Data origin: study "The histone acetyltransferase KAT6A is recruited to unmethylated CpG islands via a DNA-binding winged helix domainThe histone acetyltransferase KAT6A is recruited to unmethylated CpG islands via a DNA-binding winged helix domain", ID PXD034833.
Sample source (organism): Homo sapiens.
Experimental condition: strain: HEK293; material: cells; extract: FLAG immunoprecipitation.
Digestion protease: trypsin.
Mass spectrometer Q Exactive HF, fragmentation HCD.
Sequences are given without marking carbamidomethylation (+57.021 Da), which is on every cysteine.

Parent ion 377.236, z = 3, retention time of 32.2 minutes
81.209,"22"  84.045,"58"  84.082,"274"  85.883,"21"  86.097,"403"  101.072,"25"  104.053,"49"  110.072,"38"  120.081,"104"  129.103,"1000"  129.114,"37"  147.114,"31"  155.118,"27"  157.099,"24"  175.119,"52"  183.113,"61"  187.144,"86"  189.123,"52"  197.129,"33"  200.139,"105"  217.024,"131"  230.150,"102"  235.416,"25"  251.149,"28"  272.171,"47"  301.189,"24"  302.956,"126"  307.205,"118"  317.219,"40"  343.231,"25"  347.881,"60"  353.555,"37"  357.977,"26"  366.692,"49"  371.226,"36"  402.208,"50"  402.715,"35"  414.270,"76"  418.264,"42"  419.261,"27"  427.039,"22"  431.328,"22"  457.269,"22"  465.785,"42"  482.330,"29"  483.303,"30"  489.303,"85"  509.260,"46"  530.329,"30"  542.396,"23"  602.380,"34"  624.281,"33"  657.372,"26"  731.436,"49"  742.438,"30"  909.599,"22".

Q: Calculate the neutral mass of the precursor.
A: 1128.686 Da, i.e. (m/z − 1.00728) × 3.

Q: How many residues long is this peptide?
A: A total of 11 residues.

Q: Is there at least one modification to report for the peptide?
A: No modifications to list.

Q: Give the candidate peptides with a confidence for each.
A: AKAKELATKLG (prob. 0.99)

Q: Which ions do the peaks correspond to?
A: y2 (189.123) | y3 (317.219) | y4 (418.264) | y5 (489.303) | y6 (602.380) | y7 (731.436) | y9++ (465.785) | y10+++ (353.555) | b2 (200.139) | y9-NH3++ (457.269) | b2-NH3 (183.113) | int. ATK (301.189) | int. TKL (343.231) | int. KEL (371.226) | int. LATK (414.270) | immonium E-H2O (84.045) | immonium K-NH3 (84.082) | immonium L/I (86.097)